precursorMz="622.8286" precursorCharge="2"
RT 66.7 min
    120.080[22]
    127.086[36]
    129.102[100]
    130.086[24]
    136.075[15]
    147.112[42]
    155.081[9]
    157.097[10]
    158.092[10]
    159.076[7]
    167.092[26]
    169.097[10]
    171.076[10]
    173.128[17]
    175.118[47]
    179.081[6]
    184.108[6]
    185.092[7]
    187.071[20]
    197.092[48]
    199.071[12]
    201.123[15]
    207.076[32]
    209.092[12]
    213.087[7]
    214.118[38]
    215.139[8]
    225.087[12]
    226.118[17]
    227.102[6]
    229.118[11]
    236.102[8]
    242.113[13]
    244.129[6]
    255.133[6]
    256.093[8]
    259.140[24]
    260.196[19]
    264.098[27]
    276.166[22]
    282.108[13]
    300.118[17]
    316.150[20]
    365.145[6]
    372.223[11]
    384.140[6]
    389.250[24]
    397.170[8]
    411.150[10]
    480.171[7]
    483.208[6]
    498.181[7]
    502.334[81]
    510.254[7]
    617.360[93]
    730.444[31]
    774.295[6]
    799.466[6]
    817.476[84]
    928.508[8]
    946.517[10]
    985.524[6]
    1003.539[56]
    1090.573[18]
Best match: (+26.02)-QSGESIDIITR, 80% / other, 20%
Precursor neutral mass: 1243.643 Da
Fragment annotation:
127.09: a1
155.08: b1
158.09: y1-NH3
159.08: int(GE-CO)
173.13: int(SI-CO)
175.12: y1
187.07: int(GE)
201.12: int(SI)
214.12: a2
215.14: int(IT)
225.09: b2-NH3
229.12: int(ID)
242.11: b2
259.14: y2-NH3
276.17: y2
282.11: b3-NH3
316.15: int(SID)
372.22: y3-NH3
389.25: y3
411.15: b4-NH3
498.18: b5-NH3
502.33: y4
617.36: y5
730.44: y6
799.47: y7-H2O
817.48: y7
928.51: y8-H2O
946.52: y8
985.52: y9-H2O
1003.54: y9
1090.57: y10

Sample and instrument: Origin (species): Homo sapiens. Enzyme: trypsin. Instrument = Q Exactive HF; fragmentation = HCD.